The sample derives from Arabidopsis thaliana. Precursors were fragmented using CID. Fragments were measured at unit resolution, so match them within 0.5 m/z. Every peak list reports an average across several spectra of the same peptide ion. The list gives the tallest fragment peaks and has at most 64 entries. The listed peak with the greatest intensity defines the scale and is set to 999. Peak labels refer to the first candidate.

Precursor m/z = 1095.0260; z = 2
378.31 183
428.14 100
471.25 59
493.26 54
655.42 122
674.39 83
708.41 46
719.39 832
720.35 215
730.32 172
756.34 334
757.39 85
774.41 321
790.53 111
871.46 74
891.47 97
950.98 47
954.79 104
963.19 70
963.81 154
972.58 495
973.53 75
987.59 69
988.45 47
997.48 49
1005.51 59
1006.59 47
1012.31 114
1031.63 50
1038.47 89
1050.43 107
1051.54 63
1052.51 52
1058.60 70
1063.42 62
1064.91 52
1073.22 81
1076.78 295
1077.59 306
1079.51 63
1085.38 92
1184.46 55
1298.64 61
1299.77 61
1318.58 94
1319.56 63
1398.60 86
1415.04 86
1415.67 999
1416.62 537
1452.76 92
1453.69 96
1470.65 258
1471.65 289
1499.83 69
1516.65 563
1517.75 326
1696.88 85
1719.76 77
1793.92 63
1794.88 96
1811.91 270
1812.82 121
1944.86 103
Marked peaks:
mz,ion
378.31,y2
493.26,y3
719.39,y5
790.53,y6
891.47,y7
1005.51,y8
1318.58,y11
1415.67,y12
708.41,y12++
1516.65,y13
972.58,y17++
471.25,b3
774.41,b6
871.46,b7
1184.46,b10
1298.64,b11
1470.65,b13
1696.88,b15
1811.91,b16
987.59,y8-H2O
1398.60,y12-NH3
1499.83,y13-NH3
655.42,b5-H2O
756.34,b6-H2O
1079.51,b9-H2O
1452.76,b13-H2O
1453.69,b13-NH3
1793.92,b16-H2O
1794.88,b16-NH3
720.35,y5 13C
1006.59,y8 13C
1299.77,b11 13C
1319.56,y11 13C
1416.62,y12 13C
1471.65,b13 13C
1517.75,y13 13C
1812.82,b16 13C
Best match: (itraq4)-TPQSDTPPESNTAPEDSK(itraq4)
Estimated confidence: 0.99
Modifications: an iTRAQ 4-plex tag on the N-terminus and an iTRAQ 4-plex tag on K18
Theoretical neutral mass: 2188.0375 Da
Explained intensity: 74%
Cleavages seen: 11 of 17
Order not fixed by the main ion series: P2-Q3, S4-D5, P8-S10, P14-E15, S17-K18